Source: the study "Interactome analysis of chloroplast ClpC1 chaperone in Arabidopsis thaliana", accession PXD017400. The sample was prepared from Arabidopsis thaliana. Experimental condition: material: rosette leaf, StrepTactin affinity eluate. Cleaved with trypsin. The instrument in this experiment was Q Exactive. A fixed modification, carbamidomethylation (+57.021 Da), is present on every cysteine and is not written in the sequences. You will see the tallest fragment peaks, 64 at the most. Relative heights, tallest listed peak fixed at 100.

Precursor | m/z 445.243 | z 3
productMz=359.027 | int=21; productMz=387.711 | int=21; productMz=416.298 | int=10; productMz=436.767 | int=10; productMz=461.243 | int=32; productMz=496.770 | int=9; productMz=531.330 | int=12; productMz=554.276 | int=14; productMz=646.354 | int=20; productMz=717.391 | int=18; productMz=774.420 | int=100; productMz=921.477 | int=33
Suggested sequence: LLDAFGADDLKR (confidence 0.99)
Modifications: none
Formula: C59H96N16O19
Theoretical neutral mass: 1332.7038 Da
Explained intensity: 90%
Bonds covered: 8 of 11
Residues whose order the peaks leave open: L10-R12
Ions assigned: 416.298 y(3) +LKR; 531.330 y(4) +D; 646.354 y(5) +D; 717.391 y(6) +A; 774.420 y(7) +G; 387.711 y(7)++; 921.477 y(8) +F; 461.243 y(8)++; 496.770 y(9)++ +A; 554.276 y(10)++ +D